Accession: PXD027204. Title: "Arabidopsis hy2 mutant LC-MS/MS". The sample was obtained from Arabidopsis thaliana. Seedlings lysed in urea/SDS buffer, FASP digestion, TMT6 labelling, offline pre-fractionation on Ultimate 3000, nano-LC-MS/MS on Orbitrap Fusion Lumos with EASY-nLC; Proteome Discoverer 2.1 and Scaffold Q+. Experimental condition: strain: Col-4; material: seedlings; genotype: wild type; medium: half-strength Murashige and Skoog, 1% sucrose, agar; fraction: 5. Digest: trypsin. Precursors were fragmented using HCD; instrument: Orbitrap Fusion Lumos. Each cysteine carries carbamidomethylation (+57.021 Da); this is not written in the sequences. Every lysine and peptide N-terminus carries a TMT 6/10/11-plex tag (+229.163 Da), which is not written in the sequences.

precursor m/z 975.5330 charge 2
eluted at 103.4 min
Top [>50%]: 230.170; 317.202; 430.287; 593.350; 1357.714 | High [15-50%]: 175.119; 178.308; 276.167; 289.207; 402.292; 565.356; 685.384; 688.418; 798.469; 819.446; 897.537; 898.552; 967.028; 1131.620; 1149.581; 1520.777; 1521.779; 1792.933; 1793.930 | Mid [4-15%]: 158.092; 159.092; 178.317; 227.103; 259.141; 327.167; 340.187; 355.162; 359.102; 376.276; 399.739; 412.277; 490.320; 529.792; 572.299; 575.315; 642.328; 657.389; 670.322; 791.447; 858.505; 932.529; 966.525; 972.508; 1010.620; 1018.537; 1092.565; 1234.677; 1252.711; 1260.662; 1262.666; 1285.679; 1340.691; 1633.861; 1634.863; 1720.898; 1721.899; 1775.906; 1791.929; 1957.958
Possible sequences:
  SLYPELCGILGLETR | 99%
Chemical formula: C84[13C]4H145N20[15N]O26S; Precursor mass error: +1.0 ppm; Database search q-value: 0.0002; Measured neutral mass: 1949.051 Da; Order not fixed by the main ion series: G11-E13
Fragment assignments: 158.092 [y1-NH3]; 175.119 [y1]; 227.103 [int(PE)]; 230.170 [cleaved tag]; 259.141 [y2-NH3]; 276.167 [y2]; 289.207 [a1]; 317.202 [b1]; 340.187 [int(PEL)]; 402.292 [a2]; 412.277 [b2-H2O]; 430.287 [b2]; 565.356 [a3]; 575.315 [y5]; 593.350 [b3]; 670.322 [int(PELCGI)]; 791.447 [a5]; 819.446 [b5]; 858.505 [y8]; 932.529 [b6]; 966.525 [parent-H2O^2]; 967.028 [parent-NH3^2]; 1018.537 [y9]; 1092.565 [b7]; 1131.620 [y10]; 1149.581 [b8]; 1234.677 [a9]; 1260.662 [y11]; 1262.666 [b9]; 1340.691 [y12-NH3]; 1357.714 [y12]; 1520.777 [y13]; 1521.779 [y13 M+1]; 1633.861 [y14]; 1634.863 [y14 M+1]